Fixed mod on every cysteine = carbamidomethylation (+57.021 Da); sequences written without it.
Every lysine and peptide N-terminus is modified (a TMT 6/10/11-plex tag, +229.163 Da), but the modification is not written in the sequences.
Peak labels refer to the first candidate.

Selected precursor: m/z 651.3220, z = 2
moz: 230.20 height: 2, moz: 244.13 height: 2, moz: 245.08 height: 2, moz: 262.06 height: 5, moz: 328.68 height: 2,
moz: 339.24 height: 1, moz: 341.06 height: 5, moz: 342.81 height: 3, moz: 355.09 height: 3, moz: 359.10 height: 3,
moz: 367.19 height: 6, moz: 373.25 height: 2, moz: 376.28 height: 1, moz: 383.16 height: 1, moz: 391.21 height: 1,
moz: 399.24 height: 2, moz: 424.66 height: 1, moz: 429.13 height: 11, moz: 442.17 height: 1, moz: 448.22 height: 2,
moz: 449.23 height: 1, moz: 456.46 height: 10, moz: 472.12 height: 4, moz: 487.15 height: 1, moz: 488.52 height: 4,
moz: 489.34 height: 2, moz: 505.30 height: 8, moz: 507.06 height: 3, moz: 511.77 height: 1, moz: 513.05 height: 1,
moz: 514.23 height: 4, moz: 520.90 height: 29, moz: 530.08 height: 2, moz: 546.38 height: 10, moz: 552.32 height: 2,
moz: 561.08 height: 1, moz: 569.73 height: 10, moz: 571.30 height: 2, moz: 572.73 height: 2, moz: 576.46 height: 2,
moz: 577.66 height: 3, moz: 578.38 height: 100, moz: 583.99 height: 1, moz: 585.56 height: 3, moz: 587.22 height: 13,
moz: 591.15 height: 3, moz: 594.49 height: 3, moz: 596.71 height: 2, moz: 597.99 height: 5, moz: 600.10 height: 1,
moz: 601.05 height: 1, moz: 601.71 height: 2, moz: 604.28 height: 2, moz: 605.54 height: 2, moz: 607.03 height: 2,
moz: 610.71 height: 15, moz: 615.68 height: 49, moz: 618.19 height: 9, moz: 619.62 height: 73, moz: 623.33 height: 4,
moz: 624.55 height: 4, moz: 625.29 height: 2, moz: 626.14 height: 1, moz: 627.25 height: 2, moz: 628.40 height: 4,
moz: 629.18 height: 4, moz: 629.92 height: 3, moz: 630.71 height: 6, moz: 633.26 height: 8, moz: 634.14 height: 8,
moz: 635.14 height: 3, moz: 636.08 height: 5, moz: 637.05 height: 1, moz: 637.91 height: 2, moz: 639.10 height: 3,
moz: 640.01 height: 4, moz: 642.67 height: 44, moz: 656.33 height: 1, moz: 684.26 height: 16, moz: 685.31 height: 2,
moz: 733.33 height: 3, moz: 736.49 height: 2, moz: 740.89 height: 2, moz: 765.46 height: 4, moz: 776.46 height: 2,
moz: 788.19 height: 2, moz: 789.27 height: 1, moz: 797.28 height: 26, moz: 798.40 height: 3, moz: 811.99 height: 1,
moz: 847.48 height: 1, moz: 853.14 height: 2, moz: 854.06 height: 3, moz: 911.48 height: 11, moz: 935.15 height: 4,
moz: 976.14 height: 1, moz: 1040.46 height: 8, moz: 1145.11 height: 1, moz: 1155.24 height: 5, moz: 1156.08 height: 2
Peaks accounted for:
m/z 262.06: y2
m/z 367.19: b1
m/z 456.46: b6²⁺
m/z 505.30: y4
m/z 514.23: b2
m/z 520.90: b7²⁺
m/z 571.30: b3
m/z 578.38: b8²⁺
m/z 618.19: y5
m/z 642.67: parent-H2O²⁺
m/z 684.26: b4
m/z 685.31: b4 isotope
m/z 797.28: b5
m/z 798.40: b5 isotope
m/z 911.48: b6
m/z 1040.46: b7
Best match: HM(ox)GILNEDQ
Conf.: 99%
Modifications: oxidation on M2
Chemical formula: C51[13C]4H89N14[15N]O19S
Bond coverage: 8 of 8
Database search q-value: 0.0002
Precursor neutral mass: 1300.629 Da
Order not shown by the fragments: none

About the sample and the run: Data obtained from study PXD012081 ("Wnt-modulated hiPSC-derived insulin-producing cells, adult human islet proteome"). Sample from Homo sapiens. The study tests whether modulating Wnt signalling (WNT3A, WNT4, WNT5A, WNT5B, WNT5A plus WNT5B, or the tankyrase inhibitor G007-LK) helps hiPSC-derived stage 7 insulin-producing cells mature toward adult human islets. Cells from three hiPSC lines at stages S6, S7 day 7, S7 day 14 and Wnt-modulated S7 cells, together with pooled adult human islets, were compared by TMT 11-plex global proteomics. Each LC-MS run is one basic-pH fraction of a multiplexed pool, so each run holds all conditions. Sample details: run type: fraction series; material: hiPSC-derived pancreatic endocrine cells and adult pancreatic islets (mixed in TMT pool); extract: basic pH reversed-phase peptide fraction. Cleaved with trypsin. Recorded with CID fragmentation (instrument: Orbitrap Fusion). Fragment tolerance: 0.5 m/z.